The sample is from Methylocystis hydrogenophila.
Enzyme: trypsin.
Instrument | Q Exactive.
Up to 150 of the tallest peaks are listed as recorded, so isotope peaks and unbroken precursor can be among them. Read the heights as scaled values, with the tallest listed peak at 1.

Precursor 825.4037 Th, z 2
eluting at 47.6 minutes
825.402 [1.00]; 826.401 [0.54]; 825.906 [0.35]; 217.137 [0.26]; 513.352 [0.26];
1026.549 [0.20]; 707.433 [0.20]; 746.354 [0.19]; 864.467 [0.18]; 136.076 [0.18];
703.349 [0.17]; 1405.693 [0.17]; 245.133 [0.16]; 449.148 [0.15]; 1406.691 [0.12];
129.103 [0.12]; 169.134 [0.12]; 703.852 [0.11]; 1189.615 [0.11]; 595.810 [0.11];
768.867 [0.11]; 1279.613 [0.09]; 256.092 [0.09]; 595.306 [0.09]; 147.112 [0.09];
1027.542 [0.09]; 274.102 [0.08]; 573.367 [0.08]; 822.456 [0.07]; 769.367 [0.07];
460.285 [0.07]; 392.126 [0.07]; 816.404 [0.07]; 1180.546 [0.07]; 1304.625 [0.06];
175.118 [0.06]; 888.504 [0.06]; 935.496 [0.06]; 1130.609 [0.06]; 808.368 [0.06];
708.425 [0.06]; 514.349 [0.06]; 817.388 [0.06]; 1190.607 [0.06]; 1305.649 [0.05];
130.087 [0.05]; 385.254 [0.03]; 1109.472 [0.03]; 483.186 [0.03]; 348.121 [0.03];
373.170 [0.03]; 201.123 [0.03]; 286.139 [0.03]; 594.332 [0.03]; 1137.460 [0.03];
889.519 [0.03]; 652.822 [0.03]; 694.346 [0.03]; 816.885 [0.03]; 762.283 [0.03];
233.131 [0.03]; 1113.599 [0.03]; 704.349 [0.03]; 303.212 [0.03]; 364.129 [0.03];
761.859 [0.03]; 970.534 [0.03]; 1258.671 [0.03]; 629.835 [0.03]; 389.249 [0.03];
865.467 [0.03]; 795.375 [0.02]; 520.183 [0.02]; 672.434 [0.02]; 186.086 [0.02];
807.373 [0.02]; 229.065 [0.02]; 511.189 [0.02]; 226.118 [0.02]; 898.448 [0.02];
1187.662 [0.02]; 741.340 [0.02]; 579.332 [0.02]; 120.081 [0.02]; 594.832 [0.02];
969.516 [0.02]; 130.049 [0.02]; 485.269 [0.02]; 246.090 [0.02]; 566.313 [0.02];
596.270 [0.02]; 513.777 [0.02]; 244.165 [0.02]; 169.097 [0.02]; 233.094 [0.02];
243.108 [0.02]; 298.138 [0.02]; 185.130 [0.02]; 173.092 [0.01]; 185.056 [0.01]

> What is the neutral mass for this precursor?
Mass (neutral) 1648.793 Da, computed as (m/z − 1.00728) × 2.

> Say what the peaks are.
147.112 y1, 303.212 y2, 513.352 y4, 707.433 y6, 822.456 y7, 969.516 y8, 485.269 y8++, 1026.549 y9, 513.777 y9++, 1189.615 y10, 595.306 y10++, 1304.625 y11, 652.822 y11++, 1405.693 y12, 703.349 y12++, 768.867 y13++, 245.133 b2, 1137.460 b10, 129.103 y1-H2O, 130.087 y1-NH3, 694.346 y12-H2O++, 217.137 a2, 1109.472 a10, 816.404 prec-H2O++, 816.885 prec-NH3++, 233.094 MT internal, 348.121 MTD internal, 483.186 DYGF internal, 511.189 MTDY internal, 120.081 imm(F), 136.076 imm(Y), 595.810 y10++ isotope, 703.852 y12++ isotope, 704.349 y12++ 2nd isotope, 769.367 y13++ isotope, 817.388 prec-NH3++ isotope, 1406.691 y12 isotope

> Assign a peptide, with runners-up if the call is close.
  IMTDYGFDGHPLRK, probability 90%

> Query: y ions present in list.
y1, y2, y4, y6, y7, y8, y9, y10, y11, y12 and y13.

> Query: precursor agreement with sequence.
From the calculated m/z, 825.4089, an error of -6.2 ppm follows.